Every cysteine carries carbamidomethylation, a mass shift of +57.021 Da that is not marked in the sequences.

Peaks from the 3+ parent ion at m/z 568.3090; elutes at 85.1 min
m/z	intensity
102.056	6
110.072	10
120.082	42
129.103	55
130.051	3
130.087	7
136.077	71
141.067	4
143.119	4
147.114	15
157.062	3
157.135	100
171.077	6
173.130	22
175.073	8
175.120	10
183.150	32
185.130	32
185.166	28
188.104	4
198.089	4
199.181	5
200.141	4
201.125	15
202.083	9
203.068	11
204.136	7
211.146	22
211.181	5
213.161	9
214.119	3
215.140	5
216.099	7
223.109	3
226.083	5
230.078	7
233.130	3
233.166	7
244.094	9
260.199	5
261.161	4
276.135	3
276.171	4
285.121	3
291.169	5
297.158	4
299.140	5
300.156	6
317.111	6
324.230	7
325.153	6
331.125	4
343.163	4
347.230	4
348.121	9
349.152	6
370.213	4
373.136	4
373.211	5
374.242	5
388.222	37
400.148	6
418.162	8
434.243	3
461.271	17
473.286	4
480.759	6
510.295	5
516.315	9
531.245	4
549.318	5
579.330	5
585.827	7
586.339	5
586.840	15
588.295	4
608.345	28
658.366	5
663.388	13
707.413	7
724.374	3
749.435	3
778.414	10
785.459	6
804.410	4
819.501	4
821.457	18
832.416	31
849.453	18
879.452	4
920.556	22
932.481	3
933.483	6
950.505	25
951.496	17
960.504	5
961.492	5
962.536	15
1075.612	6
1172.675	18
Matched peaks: immonium F = 120.082; y1-H2O = 129.103; y1-NH3 = 130.087; y1 = 147.114; a2 = 173.130; b2 = 201.125; y2 = 204.136; y3 = 291.169; internal-LAD = 300.156; internal-SDN = 317.111; internal-PLL = 324.230; internal-DNT = 331.125; y4-H2O = 370.213; y4 = 388.222; internal-SDNT = 418.162; internal-PLLAD = 510.295; y5 = 516.315; b5 = 531.245; y11++ = 586.840; y6 = 663.388; y7 = 778.414; y8 = 849.453; y9 = 962.536; y11 = 1172.675
Match: ISDNTPLLADFKPSGK (0.99)
Elemental formula: C76H123N19O25
Explained intensity: 31%
Backbone bonds with an ion: 11 of 15
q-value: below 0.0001
From protein: dihydroxy-acid dehydratase (ILV3, Q5AJY2)
Position in protein: 327-342
Species: Candida albicans
Measured neutral mass: 1701.905 Da
Residues whose order the peaks leave open: I1-S2, D3-T5, P6-L7

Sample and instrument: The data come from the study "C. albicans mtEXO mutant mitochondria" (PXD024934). The sample under study is from Candida albicans. Sample details: material: isolated mitochondria; extract: FASP trypsin digest. Proteins were digested with trypsin. Instrument: LTQ Orbitrap Elite, HCD.